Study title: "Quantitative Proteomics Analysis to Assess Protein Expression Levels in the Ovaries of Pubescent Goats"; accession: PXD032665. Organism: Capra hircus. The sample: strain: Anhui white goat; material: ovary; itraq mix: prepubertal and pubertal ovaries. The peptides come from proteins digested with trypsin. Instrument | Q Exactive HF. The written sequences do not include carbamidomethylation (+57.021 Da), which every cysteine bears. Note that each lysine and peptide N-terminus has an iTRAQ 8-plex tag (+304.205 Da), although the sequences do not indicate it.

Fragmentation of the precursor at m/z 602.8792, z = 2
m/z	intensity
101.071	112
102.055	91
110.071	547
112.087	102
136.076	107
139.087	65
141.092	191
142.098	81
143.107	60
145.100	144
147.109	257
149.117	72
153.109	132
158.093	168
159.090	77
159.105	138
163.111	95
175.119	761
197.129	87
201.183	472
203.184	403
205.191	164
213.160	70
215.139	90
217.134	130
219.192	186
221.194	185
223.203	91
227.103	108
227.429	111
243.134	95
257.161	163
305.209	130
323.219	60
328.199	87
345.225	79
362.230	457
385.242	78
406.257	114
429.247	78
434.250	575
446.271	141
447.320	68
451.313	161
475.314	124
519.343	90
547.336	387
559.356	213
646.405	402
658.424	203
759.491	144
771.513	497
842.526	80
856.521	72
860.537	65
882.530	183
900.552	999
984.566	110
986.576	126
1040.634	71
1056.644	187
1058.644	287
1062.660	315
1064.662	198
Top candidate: ELVLTAVR [confident, 99%]
Modified residues: only the fixed ones | Chemical formula: C47[13C]7H97N14[15N]O15 | Precursor error: -4.6 ppm | Bonds covered: 6 of 7 | Measured neutral mass: 1203.744 Da
Fragment ions:
- E immonium, 102.055
- R-17 immonium, 112.087
- y1-17, 158.093
- y1, 175.119
- y2-17, 257.161
- y3-17, 328.199
- y3, 345.225
- int VLTA, 385.242
- a1, 406.257
- y4-17, 429.247
- b1, 434.250
- y4, 446.271
- a2, 519.343
- b2, 547.336
- y5, 559.356
- b3, 646.405
- y6, 658.424
- b4, 759.491
- y7, 771.513
- b5-18, 842.526
- b5, 860.537